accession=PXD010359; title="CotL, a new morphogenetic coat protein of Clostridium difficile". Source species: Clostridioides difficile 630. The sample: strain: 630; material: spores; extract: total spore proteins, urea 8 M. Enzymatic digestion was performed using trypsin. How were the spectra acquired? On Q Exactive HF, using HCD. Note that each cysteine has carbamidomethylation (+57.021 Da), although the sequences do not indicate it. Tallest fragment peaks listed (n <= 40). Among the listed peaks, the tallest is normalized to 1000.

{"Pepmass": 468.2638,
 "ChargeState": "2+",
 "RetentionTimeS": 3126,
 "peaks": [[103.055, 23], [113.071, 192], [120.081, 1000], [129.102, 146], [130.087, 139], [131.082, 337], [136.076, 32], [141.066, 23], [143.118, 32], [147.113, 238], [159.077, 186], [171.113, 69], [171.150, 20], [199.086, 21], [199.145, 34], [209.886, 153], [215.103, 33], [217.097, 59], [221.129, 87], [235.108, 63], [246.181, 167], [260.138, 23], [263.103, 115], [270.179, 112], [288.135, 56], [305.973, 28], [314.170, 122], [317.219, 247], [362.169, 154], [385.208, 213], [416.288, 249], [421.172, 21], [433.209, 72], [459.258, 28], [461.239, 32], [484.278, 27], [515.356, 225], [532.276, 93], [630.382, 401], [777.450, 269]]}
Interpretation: GTFDVVAVK (confidence 99%)
Modifications: none | Calculated mass: 934.5124 Da | Mass error: +0.7 ppm | Bond coverage: 7 of 8 | Order taken from the database: G1-T2
Fragment annotation:
immonium F: 120.08
y1-H2O: 129.10
y1-NH3: 130.09
a2: 131.08
b2-H2O: 141.07
int VA-CO: 143.12
y1: 147.11
b2: 159.08
int VA: 171.11
int VV-CO: 171.15
int VV: 199.15
int DV: 215.10
int FD-CO: 235.11
y2: 246.18
int FD: 263.10
int VVA: 270.18
b3-H2O: 288.14
int DVV: 314.17
y3: 317.22
int FDV: 362.17
int DVVA: 385.21
y4: 416.29
b4: 421.17
prec-H2O++: 459.26
int FDVV: 461.24
y5: 515.36
y6: 630.38
y7: 777.45